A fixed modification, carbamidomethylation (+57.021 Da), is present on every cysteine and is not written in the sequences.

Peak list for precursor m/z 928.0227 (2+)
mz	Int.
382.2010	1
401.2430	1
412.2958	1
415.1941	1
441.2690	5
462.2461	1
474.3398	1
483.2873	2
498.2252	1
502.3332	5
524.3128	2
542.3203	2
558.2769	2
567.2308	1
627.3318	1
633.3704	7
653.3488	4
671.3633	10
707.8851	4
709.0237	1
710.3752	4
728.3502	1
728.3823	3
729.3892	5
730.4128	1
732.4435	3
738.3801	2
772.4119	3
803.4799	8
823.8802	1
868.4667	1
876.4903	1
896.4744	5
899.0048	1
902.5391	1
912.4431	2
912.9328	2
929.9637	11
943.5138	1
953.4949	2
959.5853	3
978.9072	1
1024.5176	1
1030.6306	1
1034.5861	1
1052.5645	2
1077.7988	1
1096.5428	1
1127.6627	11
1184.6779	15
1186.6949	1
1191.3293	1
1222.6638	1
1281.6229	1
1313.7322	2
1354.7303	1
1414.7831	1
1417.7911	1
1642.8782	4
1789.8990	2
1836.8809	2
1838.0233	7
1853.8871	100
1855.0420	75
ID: VLVETEGPAGVAVMK[+86.0368]LR (good, 85%)
Intensity explained: 52% | Bond coverage: 12 of 16 | From protein: Enoyl-CoA delta isomerase 1, mitochondrial (Eci1, P42125) | Position in protein: 34-50 | Protein's organism: Mus musculus | Measured neutral mass: 1854.031 Da | Order not shown by the fragments: V1-L2, P8-A9, K15-R17
Explained peaks: 1855.0420 = precursor; 1184.6779 = y11; 1127.6627 = y10; 671.3633 = b6; 803.4799 = y6; 633.3704 = y4; 441.2690 = b4; 502.3332 = y3; 896.4744 = b9; 653.3488 = b6-18; 1642.8782 = y15; 707.8851 = y13^2; 710.3752 = b7-18; 732.4435 = y5; 728.3823 = b7; 959.5853 = y8; 772.4119 = y14^2; 1052.5645 = b11; 953.4949 = b10; 524.3128 = b5-18; 542.3203 = b5; 1313.7322 = y12; 902.5391 = y7; 1414.7831 = y13; 1222.6638 = b13

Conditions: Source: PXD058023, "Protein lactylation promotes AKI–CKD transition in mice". The material is from Mus musculus. Recorded for this sample: material: kidney. Digestion enzyme: trypsin. For these measurements the instrument was timsTOF Pro. Charge deconvolution was applied to those fragments whose charge was readable.